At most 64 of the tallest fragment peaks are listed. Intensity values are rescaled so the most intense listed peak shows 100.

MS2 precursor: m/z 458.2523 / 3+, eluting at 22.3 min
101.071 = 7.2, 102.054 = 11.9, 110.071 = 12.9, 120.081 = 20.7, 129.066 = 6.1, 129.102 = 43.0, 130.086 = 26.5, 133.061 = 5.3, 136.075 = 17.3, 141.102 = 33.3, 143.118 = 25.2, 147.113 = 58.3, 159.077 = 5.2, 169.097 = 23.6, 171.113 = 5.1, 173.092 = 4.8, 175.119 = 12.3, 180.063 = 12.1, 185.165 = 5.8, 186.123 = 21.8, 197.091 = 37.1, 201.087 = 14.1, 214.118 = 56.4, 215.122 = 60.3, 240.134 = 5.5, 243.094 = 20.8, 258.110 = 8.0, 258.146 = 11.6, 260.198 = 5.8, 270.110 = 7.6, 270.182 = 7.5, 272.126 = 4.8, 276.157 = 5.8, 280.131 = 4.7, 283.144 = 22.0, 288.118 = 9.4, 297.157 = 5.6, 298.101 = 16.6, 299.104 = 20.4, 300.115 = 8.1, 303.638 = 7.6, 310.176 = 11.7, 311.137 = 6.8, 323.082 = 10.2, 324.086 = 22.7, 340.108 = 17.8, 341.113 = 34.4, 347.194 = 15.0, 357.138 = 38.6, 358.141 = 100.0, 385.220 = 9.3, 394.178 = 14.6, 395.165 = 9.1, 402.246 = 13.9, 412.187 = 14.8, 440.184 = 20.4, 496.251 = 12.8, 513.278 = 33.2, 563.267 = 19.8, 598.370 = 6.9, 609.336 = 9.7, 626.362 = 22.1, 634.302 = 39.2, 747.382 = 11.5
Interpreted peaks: 147.113 [y1], 129.102 [y1-H2O], 634.302 [y6], 513.278 [b4], 130.086 [y1-NH3], 626.362 [b5], 563.267 [y5], 347.194 [y3], 496.251 [b4-NH3], 102.054 [imm(E)], 258.146 [y2-H2O], 747.382 [y7], 609.336 [b5-NH3], 288.118 [internal ASE], 385.220 [b3], 270.110 [internal ASE-H2O], 101.071 [imm(Q)], 598.370 [a5], 276.157 [y2], 297.157 [b2-NH3]
Top hit: K(cam)QAQILASEAEK (0.75) or (cam)-KQAQILASEAEK (0.15)
Source protein: Stomatin-like protein 2, mitochondrial (STOML2, Q9UJZ1)
Location: 222-233
Organism: Homo sapiens

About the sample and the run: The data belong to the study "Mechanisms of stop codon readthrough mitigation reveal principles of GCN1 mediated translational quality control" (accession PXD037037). Species listed for the study: Caenorhabditis elegans and Homo sapiens. The proteins were cleaved with trypsin. The instrument was Q Exactive HF, and the fragmentation method was HCD.